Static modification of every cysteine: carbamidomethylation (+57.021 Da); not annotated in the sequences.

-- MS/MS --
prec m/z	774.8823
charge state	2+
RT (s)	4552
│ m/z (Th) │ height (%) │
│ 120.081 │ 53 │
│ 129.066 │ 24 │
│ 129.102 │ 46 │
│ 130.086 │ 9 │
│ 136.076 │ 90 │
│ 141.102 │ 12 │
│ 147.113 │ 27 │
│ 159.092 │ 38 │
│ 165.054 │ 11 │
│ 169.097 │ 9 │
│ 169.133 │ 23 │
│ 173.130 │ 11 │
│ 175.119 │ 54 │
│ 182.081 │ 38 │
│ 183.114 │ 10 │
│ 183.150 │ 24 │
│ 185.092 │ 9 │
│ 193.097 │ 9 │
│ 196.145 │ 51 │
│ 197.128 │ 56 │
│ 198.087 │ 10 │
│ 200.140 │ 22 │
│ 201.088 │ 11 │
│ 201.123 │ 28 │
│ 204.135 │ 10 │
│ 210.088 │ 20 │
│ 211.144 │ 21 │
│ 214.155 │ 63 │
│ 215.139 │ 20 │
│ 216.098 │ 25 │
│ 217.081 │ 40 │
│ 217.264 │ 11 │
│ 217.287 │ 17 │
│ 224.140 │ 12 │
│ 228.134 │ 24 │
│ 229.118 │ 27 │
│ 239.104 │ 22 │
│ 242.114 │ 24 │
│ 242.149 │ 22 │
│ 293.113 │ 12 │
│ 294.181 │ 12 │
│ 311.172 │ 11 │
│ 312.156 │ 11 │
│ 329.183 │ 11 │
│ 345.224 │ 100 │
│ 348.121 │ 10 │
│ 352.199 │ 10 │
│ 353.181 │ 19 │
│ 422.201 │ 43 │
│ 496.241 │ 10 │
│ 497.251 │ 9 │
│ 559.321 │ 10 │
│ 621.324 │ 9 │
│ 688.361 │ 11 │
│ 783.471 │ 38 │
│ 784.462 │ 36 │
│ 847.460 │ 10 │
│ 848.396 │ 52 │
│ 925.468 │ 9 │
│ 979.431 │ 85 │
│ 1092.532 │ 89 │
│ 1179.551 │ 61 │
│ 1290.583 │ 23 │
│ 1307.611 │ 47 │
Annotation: y1 +R 175.12, y3 +GL 345.22, y5 +VD 559.32, y6 +E 688.36, y7 +C 848.40, y8 +M 979.43, y9 +L 1092.53, y10 +S 1179.55, y11 +Q 1307.61, b2 +QI 242.15, y11-NH3 1290.58, b2-H2O 224.14, b3-H2O 352.20, b3-NH3 353.18, a2 214.16, internal IQS-H2O 311.17, internal IQS 329.18
Leading candidate: QIQSLMCEVDGLR, almost certain, 99%
Chemical formula: C63H109N19O22S2; Calculated monoisotopic mass: 1547.7436 Da; Mass error: +4.2 ppm; Share of listed intensity explained: 38%; Source protein: Peripherin (Prph, G3X981); Protein positions: 354-366; Protein's organism: Mus musculus; Neutral mass: 1547.750 Da

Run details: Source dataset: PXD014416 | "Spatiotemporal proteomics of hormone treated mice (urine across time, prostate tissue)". The sample comes from Mus musculus. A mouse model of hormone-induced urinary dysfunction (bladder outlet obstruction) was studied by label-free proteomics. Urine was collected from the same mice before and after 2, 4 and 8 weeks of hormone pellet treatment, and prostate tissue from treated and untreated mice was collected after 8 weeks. Conditions of this sample: material: prostate; treatment: untreated; time: 8 weeks. Proteins were digested with trypsin. MS instrument: Q Exactive | fragmentation: HCD.